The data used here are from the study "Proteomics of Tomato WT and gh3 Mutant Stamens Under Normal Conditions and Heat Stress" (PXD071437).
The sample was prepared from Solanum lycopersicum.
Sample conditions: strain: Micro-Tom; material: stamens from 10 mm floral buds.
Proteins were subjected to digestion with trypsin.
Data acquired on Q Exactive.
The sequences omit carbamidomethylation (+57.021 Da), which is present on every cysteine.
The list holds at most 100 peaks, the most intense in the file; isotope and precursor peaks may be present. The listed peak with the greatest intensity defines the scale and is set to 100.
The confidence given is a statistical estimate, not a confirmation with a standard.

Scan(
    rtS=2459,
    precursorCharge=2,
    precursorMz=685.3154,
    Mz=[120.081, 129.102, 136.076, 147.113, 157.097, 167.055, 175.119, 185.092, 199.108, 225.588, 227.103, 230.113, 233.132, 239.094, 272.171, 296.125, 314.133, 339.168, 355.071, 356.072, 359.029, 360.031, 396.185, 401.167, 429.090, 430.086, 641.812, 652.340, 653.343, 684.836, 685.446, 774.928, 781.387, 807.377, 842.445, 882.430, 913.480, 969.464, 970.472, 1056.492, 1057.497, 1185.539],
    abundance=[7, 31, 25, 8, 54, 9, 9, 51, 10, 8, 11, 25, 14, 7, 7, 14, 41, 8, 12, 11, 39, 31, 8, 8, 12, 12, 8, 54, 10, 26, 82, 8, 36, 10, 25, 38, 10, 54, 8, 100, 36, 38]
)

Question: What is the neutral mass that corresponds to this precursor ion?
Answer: 1368.616 Da, found by subtracting 1.00728 from the m/z and multiplying the difference by 2.

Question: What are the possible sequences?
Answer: SPESSTEGFSVSR (0.99)

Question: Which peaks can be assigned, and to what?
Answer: y1+ +R (175.119) | y6+ (652.340) | y7+ +E (781.387) | y8+ +T (882.430) | y9+ +S (969.464) | y10+ +S (1056.492) | y11+ +E (1185.539) | b2+ +SP (185.092) | b3+ +E (314.133) | b4+ +S (401.167) | b3-H2O+ (296.125) | a2+ (157.097) | internal PE-CO (199.108) | internal PE (227.103) | F immonium (120.081) | y6+ 13C (653.343) | y9+ 13C (970.472) | y10+ 13C (1057.497)

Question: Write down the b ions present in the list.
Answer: b2, b3 and b4.

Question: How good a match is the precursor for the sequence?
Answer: The expected m/z is 685.3151, making the error +0.4 ppm.

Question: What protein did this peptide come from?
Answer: SAC domain-containing protein (A0A3Q7IJM3), residues 30 to 42.

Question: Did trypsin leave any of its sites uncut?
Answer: Zero.